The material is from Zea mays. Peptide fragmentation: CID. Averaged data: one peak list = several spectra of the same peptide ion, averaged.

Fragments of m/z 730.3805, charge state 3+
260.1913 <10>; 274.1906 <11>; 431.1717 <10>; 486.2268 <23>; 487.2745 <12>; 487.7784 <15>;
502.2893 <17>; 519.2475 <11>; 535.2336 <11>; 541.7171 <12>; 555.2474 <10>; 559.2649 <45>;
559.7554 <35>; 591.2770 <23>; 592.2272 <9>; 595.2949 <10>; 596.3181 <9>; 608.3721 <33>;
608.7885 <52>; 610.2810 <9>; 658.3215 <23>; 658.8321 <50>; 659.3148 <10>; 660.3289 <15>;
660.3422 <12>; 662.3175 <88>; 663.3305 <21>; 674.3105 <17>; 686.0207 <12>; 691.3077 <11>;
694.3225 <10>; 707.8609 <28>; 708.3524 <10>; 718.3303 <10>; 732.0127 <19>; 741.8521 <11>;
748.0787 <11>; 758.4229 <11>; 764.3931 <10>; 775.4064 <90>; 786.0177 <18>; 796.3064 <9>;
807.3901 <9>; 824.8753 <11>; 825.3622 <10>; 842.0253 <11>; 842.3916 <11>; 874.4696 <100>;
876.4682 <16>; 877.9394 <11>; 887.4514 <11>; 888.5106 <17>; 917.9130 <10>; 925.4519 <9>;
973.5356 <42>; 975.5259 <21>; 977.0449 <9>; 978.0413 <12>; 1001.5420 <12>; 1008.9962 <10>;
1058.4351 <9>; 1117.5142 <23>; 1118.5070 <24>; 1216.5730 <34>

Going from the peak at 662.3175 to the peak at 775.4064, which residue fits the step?
Peak-to-peak difference 113.0889; matches leucine or isoleucine (L/I), residue mass 113.0841.

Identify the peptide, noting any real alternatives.
RPVEYLEDDVVVLC[Carbamidomethyl]DLVR - firm, 99%

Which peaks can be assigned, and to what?
274.1906 y_2
502.2893 y_4
662.3175 y_5
775.4064 y_6
874.4696 y_7
973.5356 y_8
487.2745 y_8++
758.4229 b_6
887.4514 b_7
1117.5142 b_9
559.2649 b_9++
1216.5730 b_10
608.7885 b_10++
658.3215 b_11++
707.8609 b_12++
764.3931 b_13++
535.2336 internal-EYLE
663.3305 y_5 iso1
708.3524 b_12++ iso1
1118.5070 b_9 iso1